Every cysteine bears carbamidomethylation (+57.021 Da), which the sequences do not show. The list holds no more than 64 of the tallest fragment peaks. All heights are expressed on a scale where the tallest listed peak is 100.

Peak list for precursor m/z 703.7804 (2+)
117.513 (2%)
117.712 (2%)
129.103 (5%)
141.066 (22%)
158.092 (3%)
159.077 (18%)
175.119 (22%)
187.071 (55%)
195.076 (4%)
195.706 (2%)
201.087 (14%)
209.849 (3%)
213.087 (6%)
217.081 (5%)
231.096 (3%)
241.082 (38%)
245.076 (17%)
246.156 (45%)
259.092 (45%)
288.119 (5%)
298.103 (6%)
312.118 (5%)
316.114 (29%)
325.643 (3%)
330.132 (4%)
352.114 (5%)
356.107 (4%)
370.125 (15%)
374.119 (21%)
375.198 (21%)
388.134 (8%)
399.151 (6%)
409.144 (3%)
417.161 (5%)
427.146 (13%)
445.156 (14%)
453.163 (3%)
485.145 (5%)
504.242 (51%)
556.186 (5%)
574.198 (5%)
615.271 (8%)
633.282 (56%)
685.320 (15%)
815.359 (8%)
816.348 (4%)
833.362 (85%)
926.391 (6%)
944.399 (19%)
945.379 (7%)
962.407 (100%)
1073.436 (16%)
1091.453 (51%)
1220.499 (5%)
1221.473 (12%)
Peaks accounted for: 158.09 y1-NH3, 159.08 a2, 175.12 y1, 187.07 b2, 201.09 internal-EA, 217.08 internal-DE-CO, 231.10 internal-EE-CO, 241.08 internal-EE-H2O, 245.08 internal-DE, 246.16 y2, 259.09 internal-EE, 288.12 a3, 298.10 b3-H2O, 312.12 internal-EEA-H2O, 316.11 b3, 330.13 internal-EEA, 356.11 internal-DEE-H2O, 370.13 internal-EEE-H2O, 374.12 internal-DEE, 375.20 y3, 388.13 internal-EEE, 417.16 a4, 427.15 b4-H2O, 445.16 b4, 504.24 y4, 556.19 b5-H2O, 574.20 b5, 615.27 y5-H2O, 633.28 y5, 815.36 y7-H2O, 833.36 y7, 944.40 y8-H2O, 945.38 y8-NH3, 962.41 y8, 1073.44 y9-H2O, 1091.45 y9, 1220.50 y10
Leading candidate: ADEEEEAEEEAR [99%]
Modifications: none; Elemental formula: C54H83N15O29; Calculated mass: 1405.5481 Da; Mass error: -1.3 ppm; Intensity explained: 88%; From protein: Protein ATP1B4 (ATP1B4, Q9UN42); Neutral mass: 1405.546 Da; Stretches of unproven order: A1-D2, E6-A7

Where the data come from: The sample was sourced from Homo sapiens. MS2 fragmentation method: HCD.